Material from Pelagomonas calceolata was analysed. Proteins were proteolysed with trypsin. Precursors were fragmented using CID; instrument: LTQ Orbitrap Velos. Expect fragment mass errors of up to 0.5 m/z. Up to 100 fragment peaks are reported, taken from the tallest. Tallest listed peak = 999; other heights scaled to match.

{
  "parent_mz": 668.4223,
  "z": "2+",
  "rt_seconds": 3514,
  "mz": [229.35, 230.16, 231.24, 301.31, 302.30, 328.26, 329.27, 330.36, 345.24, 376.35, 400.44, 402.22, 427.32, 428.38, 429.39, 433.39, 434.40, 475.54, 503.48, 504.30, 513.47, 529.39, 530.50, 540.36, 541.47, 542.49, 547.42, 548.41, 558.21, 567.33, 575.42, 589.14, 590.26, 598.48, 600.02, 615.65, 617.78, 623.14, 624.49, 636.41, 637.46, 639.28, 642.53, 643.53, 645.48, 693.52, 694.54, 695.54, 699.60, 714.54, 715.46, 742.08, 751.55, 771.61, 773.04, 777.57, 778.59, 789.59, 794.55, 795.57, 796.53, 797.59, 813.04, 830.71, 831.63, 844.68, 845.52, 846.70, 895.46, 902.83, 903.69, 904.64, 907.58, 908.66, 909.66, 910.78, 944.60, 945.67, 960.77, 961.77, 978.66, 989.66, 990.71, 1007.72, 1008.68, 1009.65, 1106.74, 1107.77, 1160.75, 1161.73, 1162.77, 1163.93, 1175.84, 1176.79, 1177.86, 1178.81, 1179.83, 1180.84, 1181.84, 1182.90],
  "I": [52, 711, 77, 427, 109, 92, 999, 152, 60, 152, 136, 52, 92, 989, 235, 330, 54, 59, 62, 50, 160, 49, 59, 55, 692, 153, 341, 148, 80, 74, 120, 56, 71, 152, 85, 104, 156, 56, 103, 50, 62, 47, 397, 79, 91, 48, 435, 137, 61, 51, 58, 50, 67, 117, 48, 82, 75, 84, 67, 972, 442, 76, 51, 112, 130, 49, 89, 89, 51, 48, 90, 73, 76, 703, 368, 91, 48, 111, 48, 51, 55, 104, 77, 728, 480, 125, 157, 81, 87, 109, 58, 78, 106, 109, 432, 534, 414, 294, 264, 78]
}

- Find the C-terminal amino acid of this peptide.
  Residue: lysine (K).

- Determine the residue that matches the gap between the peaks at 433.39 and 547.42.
  The gap equals 114.03 and corresponds to asparagine (N), which has a residue mass of 114.04.

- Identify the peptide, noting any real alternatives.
  #1 [TMT6plex]-VVITFNGK[TMT6plex]	99%

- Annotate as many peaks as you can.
  329.27 is b1; 428.38 is b2; 795.57 is y5; 1007.72 is y7; 908.66 is y6; 541.47 is b3; 1008.68 is y7 isotope; 796.53 is y5 isotope; 694.54 is y4; 301.31 is a1; 642.53 is b4; 909.66 is y6 isotope; 547.42 is y3; 433.39 is y2; 429.39 is b2 isotope; 513.47 is a3; 542.49 is b3 isotope; 376.35 is y1; 548.41 is y3 isotope; 695.54 is y4 isotope; 400.44 is a2; 771.61 is b5-18; 989.66 is y7-18; 624.49 is b4-18; 903.69 is b6; 789.59 is b5; 777.57 is y5-18; 643.53 is b4 isotope; 434.40 is y2 isotope; 529.39 is y3-18; 960.77 is b7

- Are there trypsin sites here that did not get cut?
  It has none.

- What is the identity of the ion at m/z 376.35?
  m/z 376.35 represents y1, namely the last residue (K), charge 1+.